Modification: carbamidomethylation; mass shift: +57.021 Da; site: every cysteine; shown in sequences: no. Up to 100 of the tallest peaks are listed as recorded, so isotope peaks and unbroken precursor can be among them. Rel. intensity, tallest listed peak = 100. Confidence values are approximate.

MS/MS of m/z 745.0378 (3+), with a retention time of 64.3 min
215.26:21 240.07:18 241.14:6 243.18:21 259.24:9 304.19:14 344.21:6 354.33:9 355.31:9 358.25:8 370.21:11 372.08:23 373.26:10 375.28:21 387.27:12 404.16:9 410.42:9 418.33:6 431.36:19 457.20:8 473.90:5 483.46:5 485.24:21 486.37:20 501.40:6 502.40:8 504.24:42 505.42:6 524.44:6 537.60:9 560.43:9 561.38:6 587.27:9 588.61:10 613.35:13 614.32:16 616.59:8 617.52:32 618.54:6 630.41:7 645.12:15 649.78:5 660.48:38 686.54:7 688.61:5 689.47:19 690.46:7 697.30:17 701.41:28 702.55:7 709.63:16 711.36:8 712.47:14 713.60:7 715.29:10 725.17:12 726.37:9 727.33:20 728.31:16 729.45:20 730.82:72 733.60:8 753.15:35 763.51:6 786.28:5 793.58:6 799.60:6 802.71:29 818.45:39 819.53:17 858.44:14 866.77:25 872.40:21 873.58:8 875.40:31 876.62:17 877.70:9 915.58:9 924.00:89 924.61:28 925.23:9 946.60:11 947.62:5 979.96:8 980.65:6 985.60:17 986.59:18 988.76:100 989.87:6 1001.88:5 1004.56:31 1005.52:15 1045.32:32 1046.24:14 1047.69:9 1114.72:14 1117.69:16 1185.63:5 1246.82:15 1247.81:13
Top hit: [Carbamyl]-TLEDQVSELKTKEEEQQR
Probability correct: 80%
Observed mass: 2232.092 Da
Fragment matches: {"431.36": "y3+", "560.43": "y4+", "689.47": "y5+", "818.45": "y6+", "946.60": "y7+", "1047.69": "y8+", "524.44": "y8++", "588.61": "y9++", "645.12": "y10++", "709.63": "y11++", "753.15": "y12++", "802.71": "y13++", "866.77": "y14++", "924.00": "y15++", "616.59": "y15+++", "988.76": "y16++", "1045.32": "y17++", "697.30": "y17+++", "387.27": "b3+", "630.41": "b5+", "729.45": "b6+", "793.58": "y13-H2O++", "613.35": "b5-NH3+", "711.36": "b6-H2O+", "712.47": "b6-NH3+", "502.40": "b4+ or y12+++", "690.46": "y5+ 13C", "713.60": "b6-NH3+ 13C", "819.53": "y6+ 13C", "947.62": "y7+ 13C"}

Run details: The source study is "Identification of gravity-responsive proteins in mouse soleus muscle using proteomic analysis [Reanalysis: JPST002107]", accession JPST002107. Sample organism: Mus musculus. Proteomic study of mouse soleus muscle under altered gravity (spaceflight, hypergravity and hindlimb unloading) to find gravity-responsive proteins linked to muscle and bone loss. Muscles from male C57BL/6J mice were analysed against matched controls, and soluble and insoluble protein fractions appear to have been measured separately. Proteolysis was carried out with trypsin. Precursors were fragmented using CID; instrument: LTQ Orbitrap Elite. Fragment m/z values are accurate only to about 0.5.